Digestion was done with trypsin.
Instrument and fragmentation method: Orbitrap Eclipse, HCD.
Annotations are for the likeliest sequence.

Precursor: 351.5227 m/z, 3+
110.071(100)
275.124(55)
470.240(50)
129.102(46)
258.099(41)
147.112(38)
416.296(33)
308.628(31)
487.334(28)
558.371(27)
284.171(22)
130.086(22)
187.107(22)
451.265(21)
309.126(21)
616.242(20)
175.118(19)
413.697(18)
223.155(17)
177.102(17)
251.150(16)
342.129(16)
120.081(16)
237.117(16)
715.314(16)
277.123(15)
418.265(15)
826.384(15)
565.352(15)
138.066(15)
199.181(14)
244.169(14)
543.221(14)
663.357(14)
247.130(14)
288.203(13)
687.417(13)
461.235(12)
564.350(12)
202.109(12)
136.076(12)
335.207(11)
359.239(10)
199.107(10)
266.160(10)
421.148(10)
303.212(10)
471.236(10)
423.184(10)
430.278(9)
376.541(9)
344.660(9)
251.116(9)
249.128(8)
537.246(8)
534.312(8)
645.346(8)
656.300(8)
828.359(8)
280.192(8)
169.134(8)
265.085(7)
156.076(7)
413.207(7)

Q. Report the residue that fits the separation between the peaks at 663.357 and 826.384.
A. Subtraction gives 163.027, which matches the residue mass of methionine (M) with dioxidation (163.030).

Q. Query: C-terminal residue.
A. K (lysine).

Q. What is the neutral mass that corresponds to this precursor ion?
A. The m/z less the proton mass (1.00728), all multiplied by 3, is 1051.546 Da.

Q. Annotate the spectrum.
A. {"147.112": "y1 +K", "284.171": "y2 +H", "534.312": "y4 +HI", "663.357": "y5 +E", "826.384": "y6 +M(+31.99)", "413.697": "y6++", "470.240": "y7++ +L", "656.300": "b5", "129.102": "y1-H2O", "130.086": "y1-NH3", "266.160": "y2-H2O", "645.346": "y5-H2O", "461.235": "y7-H2O++", "199.181": "a2", "543.221": "int(LM(+31.99)EH)", "110.071": "Imm-H"}

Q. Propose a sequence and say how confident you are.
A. ILM(+31.99)EHIHK [fairly high]

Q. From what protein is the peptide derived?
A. Ribosomal protein L19 (Rpl19, A0A8C2LN94), residues 137 to 144 (shared; other genes: 10).